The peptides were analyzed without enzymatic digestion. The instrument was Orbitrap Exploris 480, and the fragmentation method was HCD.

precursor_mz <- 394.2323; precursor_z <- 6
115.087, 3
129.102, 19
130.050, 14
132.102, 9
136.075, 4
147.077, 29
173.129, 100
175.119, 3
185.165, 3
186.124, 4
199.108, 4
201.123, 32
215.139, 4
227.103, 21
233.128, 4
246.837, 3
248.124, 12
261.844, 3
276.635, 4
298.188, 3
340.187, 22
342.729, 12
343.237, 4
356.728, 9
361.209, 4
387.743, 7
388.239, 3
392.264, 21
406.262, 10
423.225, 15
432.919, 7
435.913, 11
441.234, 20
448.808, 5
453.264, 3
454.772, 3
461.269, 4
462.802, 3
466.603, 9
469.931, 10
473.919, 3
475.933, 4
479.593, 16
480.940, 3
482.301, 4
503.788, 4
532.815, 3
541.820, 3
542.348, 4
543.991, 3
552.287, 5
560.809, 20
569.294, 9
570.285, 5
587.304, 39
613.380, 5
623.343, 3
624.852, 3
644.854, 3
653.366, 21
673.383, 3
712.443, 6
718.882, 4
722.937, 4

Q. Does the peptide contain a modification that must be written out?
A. No, nothing to report.

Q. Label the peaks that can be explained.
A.
173.129: a2
201.123: b2
653.366: y11^2
560.809: y9^2
479.593: y12^3
435.913: y11^3
406.262: b8^2
356.728: b7^2
387.743: y6^2
712.443: b7
552.287: y9-NH3^2
613.380: b6
718.882: y12^2
186.124: int(GK)
503.788: y8^2
542.348: b5
175.119: y1
298.188: b6-H2O^2
453.264: y7^2
624.852: y10^2
644.854: y11-NH3^2
462.802: b9^2

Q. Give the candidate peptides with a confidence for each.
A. SLRGKAVVLMGKNTMMRKAIR (high)